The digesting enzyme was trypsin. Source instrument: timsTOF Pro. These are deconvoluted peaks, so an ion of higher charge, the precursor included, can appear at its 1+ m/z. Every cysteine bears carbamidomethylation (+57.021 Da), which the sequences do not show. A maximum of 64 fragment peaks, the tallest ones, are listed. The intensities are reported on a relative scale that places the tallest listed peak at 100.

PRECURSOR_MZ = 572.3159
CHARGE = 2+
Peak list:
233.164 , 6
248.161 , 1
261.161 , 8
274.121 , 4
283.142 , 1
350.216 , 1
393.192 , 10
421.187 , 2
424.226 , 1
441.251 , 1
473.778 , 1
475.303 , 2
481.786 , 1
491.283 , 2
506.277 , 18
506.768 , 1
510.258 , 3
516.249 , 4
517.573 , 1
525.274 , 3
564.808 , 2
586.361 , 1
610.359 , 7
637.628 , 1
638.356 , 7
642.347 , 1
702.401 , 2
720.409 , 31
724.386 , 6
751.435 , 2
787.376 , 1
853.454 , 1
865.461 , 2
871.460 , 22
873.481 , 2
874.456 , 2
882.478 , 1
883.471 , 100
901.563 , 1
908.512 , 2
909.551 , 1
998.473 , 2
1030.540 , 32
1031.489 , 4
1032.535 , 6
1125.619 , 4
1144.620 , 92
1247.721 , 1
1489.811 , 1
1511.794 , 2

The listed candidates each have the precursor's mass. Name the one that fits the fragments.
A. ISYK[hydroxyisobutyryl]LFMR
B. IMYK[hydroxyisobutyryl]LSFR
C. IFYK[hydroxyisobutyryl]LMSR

It's C: IFYK[hydroxyisobutyryl]LMSR. Totals of matched b and y ions: 1 for A, 1 for B and 10 for C.

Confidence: strong
Interpreted peaks: a2 (233.164); b2 (261.161); y3 (393.192); b3 (424.226); internal YK[hydroxyisobutyryl]L (491.283); y4 (506.277); y7-18^2+ (506.768); internal FYK[hydroxyisobutyryl] (525.274); a4 (610.359); b4 (638.356); y5-18 (702.401); y5 (720.409); b5 (751.435); b6-17 (865.461); b6 (882.478); y6 (883.471); y7 (1030.540)